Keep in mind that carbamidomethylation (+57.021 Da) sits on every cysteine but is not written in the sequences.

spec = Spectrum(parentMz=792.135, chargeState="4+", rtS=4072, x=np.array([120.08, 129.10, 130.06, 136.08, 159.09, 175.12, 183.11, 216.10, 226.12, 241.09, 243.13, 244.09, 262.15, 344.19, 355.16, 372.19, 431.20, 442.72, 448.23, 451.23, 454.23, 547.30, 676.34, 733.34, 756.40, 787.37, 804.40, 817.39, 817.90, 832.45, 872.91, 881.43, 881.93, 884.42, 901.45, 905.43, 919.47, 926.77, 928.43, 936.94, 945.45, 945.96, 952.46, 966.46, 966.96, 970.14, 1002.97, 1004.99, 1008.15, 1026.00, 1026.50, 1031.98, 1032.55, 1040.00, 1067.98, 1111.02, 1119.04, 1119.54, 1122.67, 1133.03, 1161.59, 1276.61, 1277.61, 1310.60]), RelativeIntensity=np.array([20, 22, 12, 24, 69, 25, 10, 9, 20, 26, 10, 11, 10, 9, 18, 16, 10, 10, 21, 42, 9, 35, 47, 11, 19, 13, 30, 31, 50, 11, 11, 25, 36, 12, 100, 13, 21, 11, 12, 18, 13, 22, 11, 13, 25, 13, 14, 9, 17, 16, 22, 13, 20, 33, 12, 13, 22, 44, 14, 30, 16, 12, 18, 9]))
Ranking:
  [+43.0058]-TNIIRDYLEDQQGGREFWPQEVWSR [99%]
Modified residues: carbamylation on the N-terminus
Molecular formula: C140H205N41O44
Calculated monoisotopic mass: 3164.5064 Da
Backbone bonds with an ion: 17 of 24
Protein: Squalene synthase (FDFT1, P37268)
Residues: 214-238
Species: Homo sapiens
Fragment matches: 175.12: y1; 262.15: y2; 448.23: y3; 547.30: y4; 676.34: y5; 804.40: y6; 901.45: y7; 451.23: y7(2+); 817.39: y13(2+); 881.43: y14(2+); 945.45: y15(2+); 1002.97: y16(2+); 372.19: b3; 756.40: b6; 919.47: b7; 1032.55: b8; 1161.59: b9; 1276.61: b10; 966.46: b16(2+); 1040.00: b17(2+); 1133.03: b18(2+); 431.20: y3-NH3; 787.37: y6-NH3; 884.42: y7-NH3; 442.72: y7-NH3(2+); 872.91: y14-NH3(2+); 936.94: y15-NH3(2+); 241.09: b2-H2O; 355.16: b3-NH3; 344.19: a3; 216.10: DQ-CO internal; 226.12: PQ internal; 243.13: LE internal; 244.09: DQ internal; 454.23: PQEV internal; 120.08: F immonium; 136.08: Y immonium; 159.09: W immonium; 817.90: y13(2+) iso1; 881.93: y14(2+) iso1; 945.96: y15(2+) iso1; 966.96: b16(2+) iso1; 1277.61: b10 iso1

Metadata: Sample source (organism): Homo sapiens. The protein sample was treated with trypsin for digestion. Fragmentation mode: HCD.